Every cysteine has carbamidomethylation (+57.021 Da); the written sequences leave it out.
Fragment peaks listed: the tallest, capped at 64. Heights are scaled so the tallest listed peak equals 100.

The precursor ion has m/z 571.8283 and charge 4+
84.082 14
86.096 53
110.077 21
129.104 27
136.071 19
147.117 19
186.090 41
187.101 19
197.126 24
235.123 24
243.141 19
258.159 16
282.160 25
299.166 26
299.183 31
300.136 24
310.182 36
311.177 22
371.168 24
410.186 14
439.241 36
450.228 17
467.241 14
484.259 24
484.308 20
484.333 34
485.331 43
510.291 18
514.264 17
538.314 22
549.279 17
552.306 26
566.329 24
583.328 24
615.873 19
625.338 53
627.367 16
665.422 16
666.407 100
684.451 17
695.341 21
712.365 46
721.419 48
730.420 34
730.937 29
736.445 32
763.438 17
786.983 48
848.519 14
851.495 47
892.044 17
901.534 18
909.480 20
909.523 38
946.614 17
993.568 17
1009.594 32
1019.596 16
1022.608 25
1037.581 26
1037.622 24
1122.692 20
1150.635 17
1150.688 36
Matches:
- GQNALVELQTQRPIALELYK: 99%
PTMs: none | Formula: C102H170N28O31 | Calculated monoisotopic mass: 2283.2587 Da | Precursor error: +11.1 ppm | Bond coverage: 13 of 19 | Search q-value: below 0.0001 | Protein: HBS1-like protein (HBS1L, Q9Y450) | Protein's organism: Homo sapiens | Measured neutral mass: 2283.284 Da | Order taken from the database: G1-Q2, Q11-I14, A15-L16, E17-L18
Ion assignments:
84.082 14 K-NH3 immonium
86.096 53 L/I immonium
110.077 21 ?
129.104 27 y1-H2O+
136.071 19 ?
147.117 19 y1+
186.090 41 b2+
187.101 19 ?
197.126 24 ?
235.123 24 ?
243.141 19 ?
258.159 16 ?
282.160 25 ?
299.166 26 ?
299.183 31 ?
300.136 24 b3+
310.182 36 y2+
311.177 22 ?
371.168 24 b4+
410.186 14 ?
439.241 36 ?
450.228 17 ?
467.241 14 ?
484.259 24 b5+
484.308 20 ?
484.333 34 ?
485.331 43 ?
510.291 18 ?
514.264 17 ?
538.314 22 ?
549.279 17 ?
552.306 26 y4+
566.329 24 ?
583.328 24 b6+
615.873 19 y10++
625.338 53 ?
627.367 16 ?
665.422 16 ?
666.407 100 y11++
684.451 17 ?
695.341 21 b7-NH3+
712.365 46 b7+
721.419 48 y12-H2O++
730.420 34 y12++
730.937 29 ?
736.445 32 y6+
763.438 17 ?
786.983 48 y13++
848.519 14 ?
851.495 47 y14++
892.044 17 ?
901.534 18 ?
909.480 20 ?
909.523 38 ?
946.614 17 ?
993.568 17 ?
1009.594 32 ?
1019.596 16 ?
1022.608 25 ?
1037.581 26 ?
1037.622 24 ?
1122.692 20 ?
1150.635 17 ?
1150.688 36 ?

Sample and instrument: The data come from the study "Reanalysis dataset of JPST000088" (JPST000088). organism=Homo sapiens. Raw data were re-searched with three search engines and a combined score under target-decoy FDR control. Runs are repeated analyses of the same fibroblast line, with no experimental groups. The digestion used trypsin. Run on TripleTOF 5600.